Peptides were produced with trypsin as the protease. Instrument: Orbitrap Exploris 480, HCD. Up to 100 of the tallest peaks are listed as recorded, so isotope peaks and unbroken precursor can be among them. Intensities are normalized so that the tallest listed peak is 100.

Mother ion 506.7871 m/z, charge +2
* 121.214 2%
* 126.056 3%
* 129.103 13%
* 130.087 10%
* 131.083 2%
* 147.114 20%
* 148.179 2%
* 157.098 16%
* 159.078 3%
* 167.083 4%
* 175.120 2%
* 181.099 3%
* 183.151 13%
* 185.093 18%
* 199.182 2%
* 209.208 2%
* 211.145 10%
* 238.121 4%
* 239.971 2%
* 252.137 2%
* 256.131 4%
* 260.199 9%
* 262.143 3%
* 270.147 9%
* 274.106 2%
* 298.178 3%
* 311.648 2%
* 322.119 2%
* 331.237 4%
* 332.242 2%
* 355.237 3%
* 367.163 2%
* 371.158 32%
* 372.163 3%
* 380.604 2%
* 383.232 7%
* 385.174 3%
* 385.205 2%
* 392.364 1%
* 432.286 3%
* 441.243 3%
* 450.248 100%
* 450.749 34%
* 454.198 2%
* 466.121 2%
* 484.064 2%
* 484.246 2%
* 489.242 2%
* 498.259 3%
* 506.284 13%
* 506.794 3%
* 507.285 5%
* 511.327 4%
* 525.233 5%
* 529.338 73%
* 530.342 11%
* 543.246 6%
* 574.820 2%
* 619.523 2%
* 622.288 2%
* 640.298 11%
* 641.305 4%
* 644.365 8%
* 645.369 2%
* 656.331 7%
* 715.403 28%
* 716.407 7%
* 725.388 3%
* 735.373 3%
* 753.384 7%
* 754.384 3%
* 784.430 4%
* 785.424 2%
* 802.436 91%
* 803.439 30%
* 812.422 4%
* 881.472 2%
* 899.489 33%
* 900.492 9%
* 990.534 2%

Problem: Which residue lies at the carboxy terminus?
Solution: Lysine (K).

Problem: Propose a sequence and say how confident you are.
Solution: IPSADPTALK
Assignment confidence: 99%

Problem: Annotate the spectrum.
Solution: y1-H2O+ = 129.103; y1-NH3+ = 130.087; internal-SA-CO = 131.083; y1+ = 147.114; internal-PS-CO = 157.098; internal-SA = 159.078; internal-PS-H2O = 167.083; a2+ = 183.151; internal-PS = 185.093; b2+ = 211.145; internal-PSA-H2O = 238.121; internal-PTA-H2O = 252.137; internal-PSA = 256.131; y2+ = 260.199; internal-PTA = 270.147; internal-SAD = 274.106; b3+ = 298.178; y3+ = 331.237; internal-PSAD = 371.158; internal-PSAD iso1 = 372.163; internal-PTAL = 383.232; internal-ADPT = 385.174; y4+ = 432.286; y9-H2O++ = 441.243; y9++ = 450.248; y9++ iso1 = 450.749; b5+ = 484.246; prec++ = 506.794; y5-H2O+ = 511.327; y5+ = 529.338; y5+ iso1 = 530.342; y6+ = 644.365; y6+ iso1 = 645.369; y7+ = 715.403; y7+ iso1 = 716.407; a8+ = 725.388; b8-H2O+ = 735.373; b8+ = 753.384; b8+ iso1 = 754.384; y8-H2O+ = 784.430; y8+ = 802.436; y8+ iso1 = 803.439; y9-H2O+ = 881.472; y9+ = 899.489; y9+ iso1 = 900.492

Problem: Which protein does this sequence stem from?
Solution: RE1-silencing transcription factor-like isoform X4 (LOC113493546, A0A7E5VGK3), residues 996 to 1005.

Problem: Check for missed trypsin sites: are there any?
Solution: Count: 0.